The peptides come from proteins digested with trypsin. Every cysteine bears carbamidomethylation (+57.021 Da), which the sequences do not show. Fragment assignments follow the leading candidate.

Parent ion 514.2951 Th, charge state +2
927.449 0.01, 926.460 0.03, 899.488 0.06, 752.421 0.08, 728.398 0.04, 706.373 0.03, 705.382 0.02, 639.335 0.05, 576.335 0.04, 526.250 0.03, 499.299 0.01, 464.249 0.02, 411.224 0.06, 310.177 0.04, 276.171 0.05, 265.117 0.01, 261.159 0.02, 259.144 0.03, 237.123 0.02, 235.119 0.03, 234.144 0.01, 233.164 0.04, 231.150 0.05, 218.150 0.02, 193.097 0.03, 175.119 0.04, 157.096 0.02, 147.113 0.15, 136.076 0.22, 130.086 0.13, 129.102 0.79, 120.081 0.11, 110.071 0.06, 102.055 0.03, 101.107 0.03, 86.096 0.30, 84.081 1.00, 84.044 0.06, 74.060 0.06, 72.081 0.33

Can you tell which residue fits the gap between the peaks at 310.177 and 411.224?
The residue matching the gap of 101.047 is threonine (T), residue mass 101.048.

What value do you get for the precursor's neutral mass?
1026.576 Da, calculated as (m/z − 1.00728) × 2.

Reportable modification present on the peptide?
No, none.

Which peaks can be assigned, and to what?
immonium T: 74.060
immonium K-NH3: 84.081
immonium L/I: 86.096
a1: 101.107
immonium F: 120.081
y1-H2O: 129.102
y1-NH3: 130.086
immonium Y: 136.076
y1: 147.113
b2-NH3: 259.144
b2: 276.171
y2: 310.177
y3: 411.224
y4: 526.250
y5: 639.335
y6: 752.421
y7: 899.488

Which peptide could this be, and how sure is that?
KFILDTYK - almost certain, 99%

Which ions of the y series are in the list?
y1, y2, y3, y4, y5, y6 and y7.

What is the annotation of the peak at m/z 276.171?
The identity of the m/z 276.171 peak is b2: the first 2 residues (KF), charge 1+.

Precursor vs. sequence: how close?
Using the theoretical m/z of 514.2948, one obtains an error of +0.6 ppm.